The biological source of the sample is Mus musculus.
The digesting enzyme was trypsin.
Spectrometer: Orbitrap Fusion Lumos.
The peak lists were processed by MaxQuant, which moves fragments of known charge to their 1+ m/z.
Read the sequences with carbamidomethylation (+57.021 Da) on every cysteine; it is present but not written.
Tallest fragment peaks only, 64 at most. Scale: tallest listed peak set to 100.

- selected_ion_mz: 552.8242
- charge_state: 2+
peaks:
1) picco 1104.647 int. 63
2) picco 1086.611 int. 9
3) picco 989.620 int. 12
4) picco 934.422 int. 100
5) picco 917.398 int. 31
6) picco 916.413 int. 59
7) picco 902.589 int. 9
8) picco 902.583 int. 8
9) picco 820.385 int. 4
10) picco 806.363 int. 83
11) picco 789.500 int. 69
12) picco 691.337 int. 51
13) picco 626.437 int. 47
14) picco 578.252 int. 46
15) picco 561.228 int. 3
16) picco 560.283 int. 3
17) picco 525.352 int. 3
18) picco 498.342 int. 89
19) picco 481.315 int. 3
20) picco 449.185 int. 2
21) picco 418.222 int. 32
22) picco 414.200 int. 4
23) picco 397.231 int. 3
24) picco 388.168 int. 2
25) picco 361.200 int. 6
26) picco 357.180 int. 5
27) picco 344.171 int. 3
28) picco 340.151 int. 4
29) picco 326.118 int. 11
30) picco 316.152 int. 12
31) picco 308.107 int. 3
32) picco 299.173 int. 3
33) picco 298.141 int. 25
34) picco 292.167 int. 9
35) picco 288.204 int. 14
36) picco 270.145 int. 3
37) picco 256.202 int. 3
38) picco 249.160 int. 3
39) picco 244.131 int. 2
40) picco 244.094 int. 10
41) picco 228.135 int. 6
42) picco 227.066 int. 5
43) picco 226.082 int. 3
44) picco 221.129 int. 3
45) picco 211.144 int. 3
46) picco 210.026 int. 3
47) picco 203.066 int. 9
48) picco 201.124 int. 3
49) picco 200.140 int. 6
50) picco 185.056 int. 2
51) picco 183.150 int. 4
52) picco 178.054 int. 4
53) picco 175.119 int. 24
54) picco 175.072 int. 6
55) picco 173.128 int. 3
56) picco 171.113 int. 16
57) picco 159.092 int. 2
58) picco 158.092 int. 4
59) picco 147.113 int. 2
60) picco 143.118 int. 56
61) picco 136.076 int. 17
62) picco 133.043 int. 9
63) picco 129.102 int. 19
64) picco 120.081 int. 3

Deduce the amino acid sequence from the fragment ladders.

For the precursor at m/z 552.8242 in charge state 2+, the neutral mass is 1103.634 Da.

y ions, from the C-terminus, starting at water plus a proton (19.018):
y1 175.119: +156.101 = R
y2 288.204: +113.085 = L/I
y4 498.342: +210.138 = a gap that could be L/I + P
y5 626.437: +128.095 = K
y6 789.500: +163.063 = Y
y7 902.583: +113.083 = L/I
y8 989.620: +87.037 = S
MH+ - last y ion: 115.02 = D

b-ion ladder, read starting at the N-terminus, from a single proton (1.007):
b2 203.066: +202.059 = a gap that could be A + M, or D + S
b3 316.152: +113.086 = L/I

These steps get as far as DSLYK[210.138]LR, leaving the gaps open. L is written for L/I.

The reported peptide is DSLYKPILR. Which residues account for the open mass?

Gap 210.138 -> PI (210.137)
The whole peptide comes to 1103.634 Da, against 1103.634 measured.

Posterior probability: 99%
Peak identities: 175.119 = y1; 288.204 = y2; 498.342 = y4; 626.437 = y5; 789.500 = y6; 902.583 = y7; 989.620 = y8; 203.066 = b2; 316.152 = b3; 158.092 = y1-NH3; 481.315 = y4-NH3; 185.056 = b2-H2O; 298.141 = b3-H2O; 344.171 = b6-NH3(2+); 175.072 = a2; 1104.647 = precursor; 136.076 = imm. Y